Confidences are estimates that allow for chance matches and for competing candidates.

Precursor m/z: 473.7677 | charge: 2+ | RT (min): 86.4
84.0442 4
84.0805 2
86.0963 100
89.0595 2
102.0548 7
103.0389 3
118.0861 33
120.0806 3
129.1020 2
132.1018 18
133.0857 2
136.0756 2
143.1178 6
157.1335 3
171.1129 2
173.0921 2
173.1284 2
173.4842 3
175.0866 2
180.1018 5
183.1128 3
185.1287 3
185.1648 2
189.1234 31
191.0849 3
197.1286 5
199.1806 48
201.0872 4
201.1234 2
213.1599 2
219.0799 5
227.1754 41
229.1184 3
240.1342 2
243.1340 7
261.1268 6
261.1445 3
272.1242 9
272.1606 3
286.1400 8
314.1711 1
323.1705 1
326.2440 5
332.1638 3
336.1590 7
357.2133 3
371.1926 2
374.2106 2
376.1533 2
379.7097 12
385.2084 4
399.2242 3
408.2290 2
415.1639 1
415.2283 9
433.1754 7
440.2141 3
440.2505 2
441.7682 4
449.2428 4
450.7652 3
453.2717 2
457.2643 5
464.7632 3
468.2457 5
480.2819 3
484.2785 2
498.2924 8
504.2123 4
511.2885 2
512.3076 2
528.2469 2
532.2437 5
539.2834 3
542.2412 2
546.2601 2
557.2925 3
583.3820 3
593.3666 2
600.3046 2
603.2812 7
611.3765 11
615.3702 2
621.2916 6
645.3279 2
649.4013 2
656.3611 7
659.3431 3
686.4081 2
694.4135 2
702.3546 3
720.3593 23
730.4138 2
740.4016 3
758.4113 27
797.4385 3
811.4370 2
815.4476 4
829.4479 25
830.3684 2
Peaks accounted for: y_1 118.0861 | y_2 189.1234 | y_3 336.1590 | y_4 449.2428 | y_6 621.2916 | y_7 720.3593 | b_2 227.1754 | b_3 326.2440 | b_5 498.2924 | b_6 611.3765 | b_7 758.4113 | b_8 829.4479 | y_2-18 171.1129 | y_3-64 272.1606 | y_5-18 546.2601 | y_6-64 557.2925 | y_6-18 603.2812 | y_7-64 656.3611 | y_7-18 702.3546 | b_5-18 480.2819 | b_6-18 593.3666 | b_7-64 694.4135 | b_7-18 740.4016 | b_8-18 811.4370 | a_2 199.1806 | a_6 583.3820 | a_7 730.4138 | p-64^2+ 441.7682 | p-18^2+ 464.7632 | int(LV-28) 185.1648 | int(M(ox)A-28) 191.0849 | int(DL-28) 201.1234 | int(LV) 213.1599 | int(M(ox)A) 219.0799 | int(DL) 229.1184 | int(LM(ox)) 261.1268 | int(VGD) 272.1242 | int(GDL) 286.1400 | int(LM(ox)A) 332.1638 | int(DLM(ox)) 376.1533 | int(LVGD) 385.2084 | int(GDLM(ox)) 433.1754 | Imm-L/I 86.0963
Peptide matches:
* LLVGDLM(ox)AV - 0.99
Elemental formula: C42H75N9O13S | Theoretical neutral mass: 945.5205 Da | Precursor mass error: +0.4 ppm | Intensity explained: 71% | Backbone bonds with an ion: 6 of 8 | Protein: Mitochondrial carrier homolog 1 (MTCH1, Q9NZJ7) | Residues: 329-337 | Order not shown by the fragments: G4-D5

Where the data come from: The specimen is from Homo sapiens. Recorded for this sample: run type: fraction series; strain: SK-N-MC expressing HLA-A*02:01; material: cells; health: Ewing sarcoma; treatment: interferon gamma; dose: 100 IU/mL; time: 24 h; extract: HLA class I peptides (bb7.2 immunoprecipitation); fraction: 6. Take into account that no protease digestion was applied to these peptides. Fragmentation by HCD; spectra measured on Orbitrap Fusion.